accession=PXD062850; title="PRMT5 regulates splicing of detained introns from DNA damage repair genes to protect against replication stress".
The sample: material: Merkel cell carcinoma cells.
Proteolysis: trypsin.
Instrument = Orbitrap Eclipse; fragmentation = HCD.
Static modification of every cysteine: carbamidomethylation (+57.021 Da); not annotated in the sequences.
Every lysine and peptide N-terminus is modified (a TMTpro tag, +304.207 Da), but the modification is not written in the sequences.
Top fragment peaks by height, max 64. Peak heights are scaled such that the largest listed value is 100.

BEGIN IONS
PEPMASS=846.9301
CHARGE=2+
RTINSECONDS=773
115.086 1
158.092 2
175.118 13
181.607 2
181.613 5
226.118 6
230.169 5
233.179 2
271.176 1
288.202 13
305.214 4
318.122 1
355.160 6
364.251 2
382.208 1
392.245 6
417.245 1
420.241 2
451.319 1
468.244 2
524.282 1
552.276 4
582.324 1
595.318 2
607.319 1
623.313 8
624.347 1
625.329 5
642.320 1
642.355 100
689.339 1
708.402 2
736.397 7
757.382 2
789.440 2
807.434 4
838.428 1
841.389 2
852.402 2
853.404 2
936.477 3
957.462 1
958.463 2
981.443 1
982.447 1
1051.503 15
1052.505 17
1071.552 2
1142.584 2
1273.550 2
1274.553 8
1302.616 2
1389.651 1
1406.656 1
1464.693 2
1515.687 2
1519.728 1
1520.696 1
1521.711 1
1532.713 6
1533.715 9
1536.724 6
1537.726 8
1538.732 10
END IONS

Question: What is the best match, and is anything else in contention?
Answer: SCALAEDPQELR
Match probability: 0.99
Other candidates: -

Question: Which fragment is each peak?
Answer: [(158.092, "y1-NH3"), (175.118, "y1"), (226.118, "internal PQ"), (271.176, "y2-NH3"), (288.202, "y2"), (305.214, "intact tag"), (355.160, "internal PQE"), (364.251, "a1"), (392.245, "b1"), (417.245, "y3"), (468.244, "internal PQEL"), (524.282, "a2"), (552.276, "b2"), (595.318, "a3"), (623.313, "b3"), (624.347, "y5-H2O"), (625.329, "y5-NH3"), (642.355, "y5"), (708.402, "a4"), (736.397, "b4"), (757.382, "y6"), (807.434, "b5"), (936.477, "b6"), (957.462, "y8"), (1051.503, "b7"), (1052.505, "b7 M+1")]

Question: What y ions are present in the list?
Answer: y1, y2, y3, y5, y6 and y8.

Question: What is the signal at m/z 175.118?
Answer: m/z 175.118 is labelled y1, which refers to the last residue (R), charge 1+.

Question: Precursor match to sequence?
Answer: From the calculated m/z, 846.9309, an error of -1.0 ppm follows.